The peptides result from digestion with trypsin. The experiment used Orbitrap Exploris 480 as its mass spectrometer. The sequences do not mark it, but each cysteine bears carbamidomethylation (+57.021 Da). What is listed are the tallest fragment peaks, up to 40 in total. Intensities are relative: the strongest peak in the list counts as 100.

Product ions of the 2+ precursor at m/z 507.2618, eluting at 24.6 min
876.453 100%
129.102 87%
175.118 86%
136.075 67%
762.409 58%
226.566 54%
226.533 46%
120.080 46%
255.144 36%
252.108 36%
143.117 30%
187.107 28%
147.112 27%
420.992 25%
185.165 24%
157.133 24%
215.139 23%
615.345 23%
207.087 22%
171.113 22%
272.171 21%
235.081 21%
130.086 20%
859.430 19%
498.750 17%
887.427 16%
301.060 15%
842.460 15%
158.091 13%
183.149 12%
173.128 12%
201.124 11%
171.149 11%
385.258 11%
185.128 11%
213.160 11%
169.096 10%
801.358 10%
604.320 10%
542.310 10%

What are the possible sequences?
1. HNFTELPR - firm, 99%

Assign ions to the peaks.
y7 at 876.453 | y1 at 175.118 | y6 at 762.409 | imm F at 120.080 | y2-NH3 at 255.144 | b2 at 252.108 | y5 at 615.345 | y2 at 272.171 | b2-NH3 at 235.081 | y7-NH3 at 859.430 | precursor-NH3^2 at 498.750 | y1-NH3 at 158.091 | y3 at 385.258

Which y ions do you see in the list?
y1, y2, y3, y5, y6 and y7.

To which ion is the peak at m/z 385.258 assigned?
That peak, m/z 385.258, is y3: the last 3 residues (LPR), charge 1+.

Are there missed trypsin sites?
None were missed.

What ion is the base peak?
That's y7 at m/z 876.453, in other words the last 7 residues (NFTELPR), charge 1+.